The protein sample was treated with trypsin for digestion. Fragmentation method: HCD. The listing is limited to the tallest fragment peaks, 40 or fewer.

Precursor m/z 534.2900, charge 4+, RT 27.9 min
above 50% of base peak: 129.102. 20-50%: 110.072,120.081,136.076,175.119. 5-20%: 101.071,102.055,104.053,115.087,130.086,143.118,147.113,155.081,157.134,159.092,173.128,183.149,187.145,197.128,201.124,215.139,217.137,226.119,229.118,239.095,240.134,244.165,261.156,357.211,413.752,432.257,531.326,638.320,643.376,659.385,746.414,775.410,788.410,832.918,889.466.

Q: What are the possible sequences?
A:
1. KVELDQYRENISQVKER (90%)

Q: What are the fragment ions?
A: immonium Y at 136.08, y1+ at 175.12, immonium Q at 101.07, immonium E at 102.06, b3+ at 357.21, y3+ at 432.26, y13++ at 832.92, y4+ at 531.33, y6+ at 746.41, y14++ at 889.47, y5+ at 659.39, y12++ at 775.41, b10++ at 638.32

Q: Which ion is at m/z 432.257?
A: The peak at m/z 432.257 comes from y3+, that is, the last 3 residues (KER), charge 1+.